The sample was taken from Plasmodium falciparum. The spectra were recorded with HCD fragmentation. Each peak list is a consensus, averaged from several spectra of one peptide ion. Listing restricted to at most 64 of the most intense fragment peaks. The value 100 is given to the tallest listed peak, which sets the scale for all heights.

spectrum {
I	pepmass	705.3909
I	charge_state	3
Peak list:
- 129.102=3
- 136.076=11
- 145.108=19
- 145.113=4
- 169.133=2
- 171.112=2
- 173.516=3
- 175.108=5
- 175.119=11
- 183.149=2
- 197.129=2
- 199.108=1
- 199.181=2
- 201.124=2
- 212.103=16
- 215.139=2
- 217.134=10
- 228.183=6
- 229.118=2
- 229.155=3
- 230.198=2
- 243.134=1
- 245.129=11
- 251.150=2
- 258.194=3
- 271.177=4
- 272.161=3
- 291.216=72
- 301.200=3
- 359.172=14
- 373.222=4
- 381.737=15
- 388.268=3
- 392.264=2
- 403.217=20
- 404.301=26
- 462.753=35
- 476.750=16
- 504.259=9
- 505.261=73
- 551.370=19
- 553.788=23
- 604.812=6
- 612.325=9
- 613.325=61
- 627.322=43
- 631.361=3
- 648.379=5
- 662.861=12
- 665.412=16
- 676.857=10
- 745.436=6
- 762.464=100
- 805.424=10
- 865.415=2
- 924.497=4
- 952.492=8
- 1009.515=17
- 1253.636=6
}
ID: [iTRAQ4plex]-C[Carbamidomethyl]K[iTRAQ4plex]NNFGPFVPNFLK[iTRAQ4plex], probability 99%
PTMs: an iTRAQ 4-plex tag on the N-terminus, carbamidomethylation on C1, an iTRAQ 4-plex tag on K2 and an iTRAQ 4-plex tag on K14; Calculated monoisotopic mass: 2113.1508 Da; Explained intensity: 72%; Order not shown by the fragments: C1-N4
Peaks accounted for: 291.216 = y1 | 404.301 = y2 | 551.370 = y3 | 665.412 = y4 | 762.464 = y5 | 381.737 = y5++ | 805.424 = b4 | 403.217 = b4++ | 952.492 = b5 | 476.750 = b5++ | 1009.515 = b6 | 505.261 = b6++ | 553.788 = b7++ | 1253.636 = b8 | 627.322 = b8++ | 676.857 = b9++ | 648.379 = y4-NH3 | 745.436 = y5-NH3 | 373.222 = y5-NH3++ | 924.497 = a5 | 169.133 = int. VP-CO | 197.129 = int. VP | 212.103 = int. PN | 217.134 = int. PF-CO | 245.129 = int. PF | 359.172 = int. PNF | 145.108 = whole tag